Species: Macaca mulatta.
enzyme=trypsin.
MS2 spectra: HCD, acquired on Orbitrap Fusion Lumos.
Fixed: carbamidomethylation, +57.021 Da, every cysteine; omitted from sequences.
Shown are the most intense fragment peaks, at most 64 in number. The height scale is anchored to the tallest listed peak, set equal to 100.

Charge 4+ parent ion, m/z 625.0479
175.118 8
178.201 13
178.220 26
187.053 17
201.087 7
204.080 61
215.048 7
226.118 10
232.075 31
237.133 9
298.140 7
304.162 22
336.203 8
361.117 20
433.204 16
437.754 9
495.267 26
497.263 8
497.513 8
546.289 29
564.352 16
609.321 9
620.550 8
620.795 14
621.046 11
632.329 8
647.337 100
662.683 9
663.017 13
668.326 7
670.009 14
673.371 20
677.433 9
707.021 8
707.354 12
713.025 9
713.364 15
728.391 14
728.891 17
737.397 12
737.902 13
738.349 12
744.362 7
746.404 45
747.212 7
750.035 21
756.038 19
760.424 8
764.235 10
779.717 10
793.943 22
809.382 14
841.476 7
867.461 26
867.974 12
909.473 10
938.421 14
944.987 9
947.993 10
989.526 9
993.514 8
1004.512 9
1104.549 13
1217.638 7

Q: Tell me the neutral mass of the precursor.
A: Evaluating 4 × (m/z − 1.00728) gives 2496.162 Da.

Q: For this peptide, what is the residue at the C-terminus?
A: Arginine [R].

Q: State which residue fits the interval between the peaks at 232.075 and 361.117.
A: The two peaks differ by 129.042; this matches glutamate (E), residue mass 129.043.

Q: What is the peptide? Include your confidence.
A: CAEENCFIQKLDDKVTLEER
Match confidence: firm

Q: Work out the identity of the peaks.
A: y1 +R (175.118) | y2 +E (304.162) | y3 +E (433.204) | y4 +L (546.289) | y5 +T (647.337) | y6 +V (746.404) | y7++ +K (437.754) | y8 +D (989.526) | y8++ (495.267) | y9 +D (1104.549) | y10 +L (1217.638) | y10++ (609.321) | y11++ +K (673.371) | y12++ +Q (737.397) | y13++ +I (793.943) | y16++ +NCF (1004.512) | y16+++ (670.009) | y17+++ +E (713.025) | y18+++ +E (756.038) | y19+++ +A (779.717) | b2 +CA (232.075) | b3 +E (361.117) | b6 +ENC (764.235) | y6-H2O (728.391) | y12-NH3++ (728.891) | b6-NH3 (747.212) | a2 (204.080) | precursor-H2O++++ (620.550) | precursor-NH3++++ (620.795) | int AE (201.087) | precursor-NH3++++ iso1 (621.046) | y17+++ iso1 (713.364) | y12++ iso1 (737.902)

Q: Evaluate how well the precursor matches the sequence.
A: Calc. m/z 625.0479, error 0.0 ppm.

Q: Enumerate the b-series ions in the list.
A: b2, b3 and b6.

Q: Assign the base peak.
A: The peak at m/z 647.337 is assigned to y5, which represents the last 5 residues (TLEER), charge 1+.